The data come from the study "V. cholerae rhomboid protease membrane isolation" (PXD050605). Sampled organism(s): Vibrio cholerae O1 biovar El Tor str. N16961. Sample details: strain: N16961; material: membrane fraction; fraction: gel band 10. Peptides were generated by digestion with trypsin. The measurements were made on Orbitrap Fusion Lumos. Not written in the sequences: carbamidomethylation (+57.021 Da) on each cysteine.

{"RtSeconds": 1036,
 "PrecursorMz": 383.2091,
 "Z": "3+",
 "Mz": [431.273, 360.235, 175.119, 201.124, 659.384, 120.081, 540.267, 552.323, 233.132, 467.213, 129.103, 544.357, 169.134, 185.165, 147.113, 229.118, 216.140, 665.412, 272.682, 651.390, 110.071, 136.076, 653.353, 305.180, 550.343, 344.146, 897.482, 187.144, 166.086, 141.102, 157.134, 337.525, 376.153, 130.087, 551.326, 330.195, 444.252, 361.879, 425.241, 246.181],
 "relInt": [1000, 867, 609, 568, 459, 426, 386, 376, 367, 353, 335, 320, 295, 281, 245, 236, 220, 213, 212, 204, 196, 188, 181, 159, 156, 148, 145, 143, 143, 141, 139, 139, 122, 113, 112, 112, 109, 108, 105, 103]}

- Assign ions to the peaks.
  175.119 [y1+] | 360.235 [y3+] | 431.273 [y4+] | 216.140 [y4++] | 544.357 [y5+] | 272.682 [y5++] | 659.384 [y6+] | 330.195 [y6++] | 444.252 [y8++] | 376.153 [b3+] | 425.241 [b4-CH4SO+] | 540.267 [b5-CH4SO+] | 653.353 [b6-CH4SO+] | 233.132 [a2+] | 361.879 [prec-CH4SO+++] | 201.124 [internal ID-CO] | 229.118 [internal ID] | 344.146 [internal DLD]

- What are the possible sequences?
  1. M(+15.99)IDLDLAGKR 99%

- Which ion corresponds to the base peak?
  The ion observed at m/z 431.273 is y4+. It represents the last 4 residues (AGKR), charge 1+.

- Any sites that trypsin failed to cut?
  The sequence shows 1: after K9.

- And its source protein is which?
  Phosphoglycerate kinase (pgk, P0C6Q3), residues 6 to 15.